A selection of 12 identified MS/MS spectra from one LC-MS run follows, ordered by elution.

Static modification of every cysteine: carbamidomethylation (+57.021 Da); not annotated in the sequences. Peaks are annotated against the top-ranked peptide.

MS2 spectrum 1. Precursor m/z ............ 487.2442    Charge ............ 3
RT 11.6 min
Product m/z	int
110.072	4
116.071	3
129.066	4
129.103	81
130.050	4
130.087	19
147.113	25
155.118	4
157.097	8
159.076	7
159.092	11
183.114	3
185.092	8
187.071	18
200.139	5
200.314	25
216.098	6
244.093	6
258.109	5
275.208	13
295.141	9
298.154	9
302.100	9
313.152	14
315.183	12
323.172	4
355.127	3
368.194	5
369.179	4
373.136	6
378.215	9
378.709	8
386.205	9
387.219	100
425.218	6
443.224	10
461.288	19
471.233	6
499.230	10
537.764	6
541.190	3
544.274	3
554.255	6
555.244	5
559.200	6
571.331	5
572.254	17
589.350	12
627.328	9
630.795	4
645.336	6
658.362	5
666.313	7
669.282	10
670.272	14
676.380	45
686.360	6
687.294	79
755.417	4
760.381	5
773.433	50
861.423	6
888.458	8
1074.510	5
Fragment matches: 129.066 int. AG | 129.103 y1-18 | 130.087 y1-17 | 147.113 y1 | 159.076 int. GE-28 | 159.092 imm. W | 183.114 b2-17 | 185.092 b4-17(2+) | 187.071 int. GE | 200.139 b2 | 216.098 int. SQ | 244.093 int. GEG | 258.109 int. AGE | 275.208 y2 | 295.141 int. PSQ-18 | 302.100 int. GED | 313.152 int. PSQ | 315.183 int. WK | 368.194 b4-18 | 369.179 b4-17 | 373.136 int. GEGE | 378.215 y6-18(2+) | 378.709 y6-17(2+) | 386.205 b4 | 387.219 y6(2+) | 425.218 b5-18 | 443.224 b5 | 461.288 y3 | 499.230 int. PSQW | 537.764 y9(2+) | 554.255 b6-18 | 555.244 b6-17 | 571.331 y4-18 | 589.350 y4 | 627.328 int. PSQWK | 630.795 y11(2+) | 658.362 y5-18 | 666.313 y12(2+) | 669.282 b7-18 | 670.272 b7-17 | 676.380 y5 | 687.294 b7 | 755.417 y6-18 | 773.433 y6 | 888.458 y7 | 1074.510 y9
ID: KAGEGEDPSQWKK
Confidence: firm, 99%
Competing matches: none

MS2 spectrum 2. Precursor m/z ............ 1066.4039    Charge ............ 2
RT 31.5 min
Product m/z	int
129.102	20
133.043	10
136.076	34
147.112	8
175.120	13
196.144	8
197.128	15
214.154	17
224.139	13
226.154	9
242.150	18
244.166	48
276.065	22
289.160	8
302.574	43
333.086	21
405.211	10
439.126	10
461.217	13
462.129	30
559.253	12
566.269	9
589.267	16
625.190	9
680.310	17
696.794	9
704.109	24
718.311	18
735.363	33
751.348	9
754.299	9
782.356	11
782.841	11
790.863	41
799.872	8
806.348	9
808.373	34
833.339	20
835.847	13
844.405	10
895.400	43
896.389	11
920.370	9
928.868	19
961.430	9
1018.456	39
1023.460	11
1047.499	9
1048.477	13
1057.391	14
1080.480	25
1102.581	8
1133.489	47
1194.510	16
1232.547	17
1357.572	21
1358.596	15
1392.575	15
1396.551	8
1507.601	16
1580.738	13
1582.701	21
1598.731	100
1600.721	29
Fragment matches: 129.102 y1-18 | 133.043 a1 | 136.076 imm. Y | 147.112 y1 | 226.154 y2-18 | 244.166 y2 | 276.065 b2 | 333.086 b3 | 439.126 int. YDC | 461.217 y4 | 462.129 b4 | 589.267 y5 | 625.190 b5 | 696.794 y12(2+) | 718.311 y6 | 754.299 y13(2+) | 833.339 y7 | 835.847 y14(2+) | 920.370 y16-17(2+) | 928.868 y16(2+) | 961.430 y8 | 1018.456 y9 | 1057.391 parent-18(2+) | 1133.489 y10 | 1232.547 y11 | 1392.575 y12 | 1507.601 y13
ID: CDGEYDCVDGKDEQGCPK
Confidence: firm, 99%
Competing matches: none

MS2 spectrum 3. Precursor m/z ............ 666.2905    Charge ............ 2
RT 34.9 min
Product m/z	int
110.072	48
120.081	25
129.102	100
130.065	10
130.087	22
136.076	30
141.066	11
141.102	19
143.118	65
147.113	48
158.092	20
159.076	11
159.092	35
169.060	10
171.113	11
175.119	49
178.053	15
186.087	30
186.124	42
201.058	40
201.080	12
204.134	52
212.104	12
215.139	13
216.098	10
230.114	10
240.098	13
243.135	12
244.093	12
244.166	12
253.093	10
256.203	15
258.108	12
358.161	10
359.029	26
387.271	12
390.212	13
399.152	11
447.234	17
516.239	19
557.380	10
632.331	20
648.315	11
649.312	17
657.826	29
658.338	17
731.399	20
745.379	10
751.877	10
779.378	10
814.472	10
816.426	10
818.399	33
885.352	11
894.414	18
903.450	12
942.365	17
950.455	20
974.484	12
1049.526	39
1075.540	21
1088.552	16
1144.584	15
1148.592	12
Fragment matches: 110.072 imm. H | 120.081 imm. F | 129.102 y1-18 | 130.087 y1-17 | 147.113 y1 | 158.092 a2 | 159.092 imm. W | 169.060 b2-17 | 186.087 b2 | 186.124 y2-18 | 204.134 y2 | 390.212 y3 | 399.152 b7-17(2+) | 447.234 y4 | 516.239 y9(2+) | 779.378 y7 | 885.352 b8 | 894.414 y8 | 942.365 b9
ID: GQDHDFNAGWGK
Confidence: firm, 99%
Competing matches: none

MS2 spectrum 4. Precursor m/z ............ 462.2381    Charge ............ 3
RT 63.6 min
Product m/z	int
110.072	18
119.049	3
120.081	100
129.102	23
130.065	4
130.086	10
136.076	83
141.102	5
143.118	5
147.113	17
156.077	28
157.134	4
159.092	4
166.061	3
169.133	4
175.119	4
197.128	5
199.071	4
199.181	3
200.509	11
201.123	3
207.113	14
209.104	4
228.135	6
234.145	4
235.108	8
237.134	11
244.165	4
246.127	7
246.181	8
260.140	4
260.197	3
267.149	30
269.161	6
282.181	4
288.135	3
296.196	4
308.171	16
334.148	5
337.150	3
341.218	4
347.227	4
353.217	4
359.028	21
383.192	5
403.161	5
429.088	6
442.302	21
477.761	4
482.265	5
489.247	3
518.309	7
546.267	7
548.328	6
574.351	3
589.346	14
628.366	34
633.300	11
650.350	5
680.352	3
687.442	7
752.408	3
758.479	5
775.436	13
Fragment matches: 110.072 imm. H | 136.076 imm. Y | 156.077 y1 | 237.134 b2 | 269.161 y2 | 282.181 int. APL | 308.171 b3 | 353.217 int. APLA | 489.247 y4 | 518.309 b5 | 546.267 y5 | 589.346 b6 | 633.300 y6 | 752.408 b7
ID: VHAPLAYSGGYLH
Confidence: firm, 99%
Competing matches: none

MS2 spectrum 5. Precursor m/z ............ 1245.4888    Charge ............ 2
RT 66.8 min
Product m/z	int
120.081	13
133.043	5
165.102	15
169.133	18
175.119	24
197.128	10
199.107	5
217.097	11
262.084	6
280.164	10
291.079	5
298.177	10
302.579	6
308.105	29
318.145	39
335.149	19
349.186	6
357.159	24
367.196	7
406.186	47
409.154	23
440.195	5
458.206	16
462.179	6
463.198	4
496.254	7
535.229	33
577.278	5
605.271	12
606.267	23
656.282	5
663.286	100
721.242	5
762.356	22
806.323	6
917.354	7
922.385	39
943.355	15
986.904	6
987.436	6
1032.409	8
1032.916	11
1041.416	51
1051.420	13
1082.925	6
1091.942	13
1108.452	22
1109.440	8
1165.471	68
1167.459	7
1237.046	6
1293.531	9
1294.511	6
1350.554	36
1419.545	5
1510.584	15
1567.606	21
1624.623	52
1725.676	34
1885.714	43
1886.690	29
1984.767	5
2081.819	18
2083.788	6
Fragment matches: 120.081 imm. F | 133.043 imm. C(cam) | 169.133 int. PV-28 | 175.119 y1 | 197.128 int. PV | 199.107 int. TP | 262.084 int. CT | 280.164 int. TPV-18 | 298.177 int. TPV | 308.105 b2 | 335.149 y2 | 357.159 int. PVC | 406.186 y3 | 409.154 b3 | 458.206 int. CTPV | 535.229 y4 | 577.278 a5 | 605.271 b5 | 606.267 y5 | 663.286 y6 | 762.356 y7 | 922.385 y8 | 943.355 y18(2+) | 1032.409 y20-18(2+) | 1032.916 y20-18(2+) M+1 | 1041.416 y20(2+) | 1051.420 y9 | 1082.925 y21-18(2+) | 1091.942 y21(2+) | 1108.452 y10 | 1165.471 y11 | 1293.531 y12 | 1350.554 y13 | 1510.584 y14 | 1567.606 y15 | 1624.623 y16 | 1725.676 y17 | 1885.714 y18 | 1984.767 y19 | 2081.819 y20
ID: FCTPVCTGGCGQGGECVGAEACR
Confidence: firm, 99%
Competing matches: none

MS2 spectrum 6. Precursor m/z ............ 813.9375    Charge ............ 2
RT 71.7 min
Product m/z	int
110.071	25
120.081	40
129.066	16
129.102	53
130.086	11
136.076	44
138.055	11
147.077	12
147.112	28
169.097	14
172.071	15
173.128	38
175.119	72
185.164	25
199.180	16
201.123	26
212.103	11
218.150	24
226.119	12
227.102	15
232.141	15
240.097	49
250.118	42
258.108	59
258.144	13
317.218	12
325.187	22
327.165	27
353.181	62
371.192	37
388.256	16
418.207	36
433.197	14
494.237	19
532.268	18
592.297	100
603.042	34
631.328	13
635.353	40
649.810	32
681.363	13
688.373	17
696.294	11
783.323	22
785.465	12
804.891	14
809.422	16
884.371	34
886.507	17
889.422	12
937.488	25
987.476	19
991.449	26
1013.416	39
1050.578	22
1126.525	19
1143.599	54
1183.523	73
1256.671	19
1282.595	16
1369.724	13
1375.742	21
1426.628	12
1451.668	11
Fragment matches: 129.102 y1-18 | 130.086 y1-17 | 147.112 y1 | 201.123 y2-17 | 218.150 y2 | 240.097 b2-18 | 258.108 b2 | 317.218 y3 | 353.181 b3-18 | 371.192 b3 | 388.256 y4 | 886.507 y8 | 1143.599 y10
ID: EQLIEQEQQLAVAK
Confidence: firm, 99%
Competing matches: none

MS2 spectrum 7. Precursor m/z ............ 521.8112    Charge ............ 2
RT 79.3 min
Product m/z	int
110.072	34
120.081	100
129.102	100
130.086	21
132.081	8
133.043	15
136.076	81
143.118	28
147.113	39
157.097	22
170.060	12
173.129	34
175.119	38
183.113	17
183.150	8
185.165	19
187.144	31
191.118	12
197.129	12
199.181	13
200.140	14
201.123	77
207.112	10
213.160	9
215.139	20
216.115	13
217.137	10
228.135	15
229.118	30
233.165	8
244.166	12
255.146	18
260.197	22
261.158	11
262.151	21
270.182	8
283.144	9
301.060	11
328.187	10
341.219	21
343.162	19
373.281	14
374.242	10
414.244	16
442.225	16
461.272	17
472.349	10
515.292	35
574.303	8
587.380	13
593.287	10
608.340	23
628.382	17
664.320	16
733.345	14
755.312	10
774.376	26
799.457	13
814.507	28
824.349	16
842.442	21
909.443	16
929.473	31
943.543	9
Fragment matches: 129.102 y1-18 | 130.086 y1-17 | 147.113 y1 | 201.123 a2 | 229.118 b2 | 260.197 y2 | 328.187 int. IDV | 343.162 b3 | 373.281 y3 | 472.349 y4 | 587.380 y5 | 814.507 y7 | 943.543 y8
ID: VENIDVLLK
Confidence: firm, 99%
Competing matches: none
Looks chimeric with: RCLYACLLTAAPR, charge 3, m/z 522.27; its peaks: 175.119 y1 | 414.244 y4 | 515.292 y5 | 593.287 b4 | 628.382 y6 | 664.320 b5 | 824.349 b6

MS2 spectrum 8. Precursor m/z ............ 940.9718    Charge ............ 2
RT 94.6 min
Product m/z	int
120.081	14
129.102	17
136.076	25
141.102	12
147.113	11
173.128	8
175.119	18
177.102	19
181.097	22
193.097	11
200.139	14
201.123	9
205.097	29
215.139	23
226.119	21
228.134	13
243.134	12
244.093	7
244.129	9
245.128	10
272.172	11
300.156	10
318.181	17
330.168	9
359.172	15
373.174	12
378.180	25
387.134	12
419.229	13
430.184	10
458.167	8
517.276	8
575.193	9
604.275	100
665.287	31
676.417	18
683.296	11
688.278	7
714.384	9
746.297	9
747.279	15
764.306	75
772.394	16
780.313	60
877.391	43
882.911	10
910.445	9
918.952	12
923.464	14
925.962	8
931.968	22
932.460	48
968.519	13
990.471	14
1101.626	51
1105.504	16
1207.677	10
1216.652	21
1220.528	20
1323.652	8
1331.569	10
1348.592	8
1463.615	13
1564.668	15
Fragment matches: 175.119 y1 | 272.172 y2 | 517.276 y9-18(2+) | 676.417 y6 | 923.464 y8 | 931.968 parent-18(2+) | 932.460 parent-17(2+)
ID: SDIICLQQSCPPPIPR
Confidence: good, 90%
Competing matches: none

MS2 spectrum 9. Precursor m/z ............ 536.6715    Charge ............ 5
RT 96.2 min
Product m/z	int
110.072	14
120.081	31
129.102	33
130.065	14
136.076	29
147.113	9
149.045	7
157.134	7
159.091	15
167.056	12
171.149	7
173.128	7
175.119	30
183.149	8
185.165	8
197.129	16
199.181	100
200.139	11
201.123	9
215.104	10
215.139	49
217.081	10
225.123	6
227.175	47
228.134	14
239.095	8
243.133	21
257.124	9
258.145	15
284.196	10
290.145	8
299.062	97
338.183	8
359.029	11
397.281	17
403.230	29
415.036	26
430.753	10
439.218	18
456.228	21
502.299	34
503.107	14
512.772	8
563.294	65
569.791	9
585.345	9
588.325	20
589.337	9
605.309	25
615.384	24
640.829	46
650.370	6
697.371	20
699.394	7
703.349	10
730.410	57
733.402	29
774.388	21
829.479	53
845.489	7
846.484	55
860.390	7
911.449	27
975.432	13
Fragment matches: 110.072 imm. H | 136.076 imm. Y | 159.091 imm. W | 175.119 y1 | 199.181 a2 | 227.175 b2 | 257.124 int. AAN | 338.183 y2 | 456.228 y7(2+) | 512.772 y8(2+) | 569.791 y9(2+) | 588.325 y4 | 605.309 y10(2+) | 640.829 y11(2+) | 697.371 y12(2+) | 703.349 y5 | 774.388 y6 | 911.449 y7
ID: LLNNGDKWESEIAANIHADHLYR
Confidence: firm, 99%
Competing matches: none

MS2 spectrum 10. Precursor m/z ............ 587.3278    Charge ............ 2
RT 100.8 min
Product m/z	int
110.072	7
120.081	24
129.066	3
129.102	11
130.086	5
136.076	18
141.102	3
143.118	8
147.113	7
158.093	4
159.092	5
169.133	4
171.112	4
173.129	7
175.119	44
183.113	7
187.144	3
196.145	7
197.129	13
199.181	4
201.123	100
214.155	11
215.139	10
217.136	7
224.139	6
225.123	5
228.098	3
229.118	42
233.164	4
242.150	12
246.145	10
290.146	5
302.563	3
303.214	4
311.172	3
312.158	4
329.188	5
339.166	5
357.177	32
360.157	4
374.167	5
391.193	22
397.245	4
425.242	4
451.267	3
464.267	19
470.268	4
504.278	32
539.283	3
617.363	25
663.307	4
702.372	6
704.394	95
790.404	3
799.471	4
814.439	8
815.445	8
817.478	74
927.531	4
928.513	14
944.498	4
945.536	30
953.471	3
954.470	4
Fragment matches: 158.093 y1-17 | 175.119 y1 | 187.144 int. LT-28 | 197.129 int. LT-18 | 201.123 a2 | 214.155 int. LQ-28 | 215.139 int. LT | 229.118 b2 | 242.150 int. LQ | 290.146 y2 | 339.166 b3-18 | 357.177 b3 | 374.167 y3-17 | 391.193 y3 | 464.267 y8-18(2+) | 504.278 y4 | 539.283 b5-18 | 617.363 y5 | 704.394 y6 | 799.471 y7-18 | 817.478 y7 | 927.531 y8-18 | 928.513 y8-17 | 945.536 y8
ID: DLQLSLLTDR
Confidence: firm, 99%
Competing matches: none

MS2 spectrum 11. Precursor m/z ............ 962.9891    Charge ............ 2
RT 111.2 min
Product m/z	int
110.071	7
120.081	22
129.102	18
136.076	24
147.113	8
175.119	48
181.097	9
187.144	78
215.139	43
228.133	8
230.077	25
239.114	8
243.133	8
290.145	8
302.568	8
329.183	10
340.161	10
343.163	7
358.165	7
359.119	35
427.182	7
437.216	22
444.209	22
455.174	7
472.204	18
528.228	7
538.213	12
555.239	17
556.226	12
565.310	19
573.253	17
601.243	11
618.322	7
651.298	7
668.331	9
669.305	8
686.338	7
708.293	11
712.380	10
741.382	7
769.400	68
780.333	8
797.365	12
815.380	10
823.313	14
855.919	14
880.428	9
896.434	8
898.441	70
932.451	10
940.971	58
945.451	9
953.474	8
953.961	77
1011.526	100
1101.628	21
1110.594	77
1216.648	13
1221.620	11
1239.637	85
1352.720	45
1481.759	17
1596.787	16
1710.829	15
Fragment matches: 120.081 imm. F | 175.119 y1 | 187.144 a2 | 215.139 b2 | 228.133 int. LN | 230.077 int. ND | 243.133 int. EL | 290.145 y2 | 329.183 b3 | 343.163 int. LND | 359.119 int. NDE | 427.182 b4-17 | 437.216 y3 | 444.209 b4 | 472.204 int. LNDE | 555.239 b5-18 | 556.226 b5-17 | 565.310 y4 | 573.253 b5 | 668.331 b6-18 | 669.305 b6-17 | 686.338 b6 | 712.380 y5 | 741.382 y12(2+) | 769.400 y6 | 797.365 b7-18 | 815.380 b7 | 855.919 y14(2+) | 880.428 y7-18 | 896.434 b8-18 | 898.441 y7 | 1011.526 y8 | 1110.594 y9 | 1221.620 y10-18 | 1239.637 y10 | 1352.720 y11 | 1481.759 y12 | 1596.787 y13 | 1710.829 y14
ID: TLNDELEVIEGFKFDR
Confidence: firm, 99%
Competing matches: none

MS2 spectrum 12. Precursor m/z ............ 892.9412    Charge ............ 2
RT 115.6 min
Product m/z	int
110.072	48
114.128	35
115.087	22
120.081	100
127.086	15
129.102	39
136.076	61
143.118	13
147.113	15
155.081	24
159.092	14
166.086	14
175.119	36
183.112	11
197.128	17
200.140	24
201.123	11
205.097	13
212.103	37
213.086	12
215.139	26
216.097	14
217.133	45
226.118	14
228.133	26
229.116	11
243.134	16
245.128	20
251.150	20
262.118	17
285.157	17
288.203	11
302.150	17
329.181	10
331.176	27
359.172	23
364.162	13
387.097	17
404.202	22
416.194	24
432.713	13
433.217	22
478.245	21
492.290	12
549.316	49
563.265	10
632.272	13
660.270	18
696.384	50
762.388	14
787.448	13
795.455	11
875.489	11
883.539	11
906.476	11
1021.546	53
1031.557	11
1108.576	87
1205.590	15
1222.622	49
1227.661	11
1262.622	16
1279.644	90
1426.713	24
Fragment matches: 120.081 imm. F | 127.086 int. GP-28 | 155.081 int. GP | 175.119 y1 | 197.128 int. PV | 205.097 b2 | 212.103 int. GGP | 217.133 int. PF-28 | 245.128 int. PF | 262.118 b3 | 288.203 y2 | 302.150 int. GPF | 331.176 a4 | 359.172 b4 | 416.194 int. PFGN | 492.290 y4 | 549.316 y5 | 563.265 b6 | 632.272 int. PFGNSE | 696.384 y6 | 762.388 y14(2+) | 795.455 y7 | 1021.546 y9 | 1108.576 y10 | 1205.590 y11-17 | 1222.622 y11 | 1262.622 y12-17 | 1279.644 y12 | 1426.713 y13
ID: FGGPFGNSEPVFGGFIR
Confidence: firm, 99%
Competing matches: none

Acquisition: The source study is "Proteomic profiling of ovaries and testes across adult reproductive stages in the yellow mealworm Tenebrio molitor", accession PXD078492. Sample species: Tenebrio molitor. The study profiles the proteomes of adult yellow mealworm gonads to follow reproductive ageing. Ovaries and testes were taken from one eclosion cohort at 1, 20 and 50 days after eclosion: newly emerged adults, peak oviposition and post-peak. Gonad proteins digested to peptides; EASY-nLC 1200 with C18 trap and 15 cm analytical column, 120-min gradient, Q Exactive HF, data-dependent acquisition. Experimental condition: material: ovary; time: 1 days post-eclosion. The proteins had been digested by trypsin. Mass spectrometer Q Exactive HF, fragmentation HCD.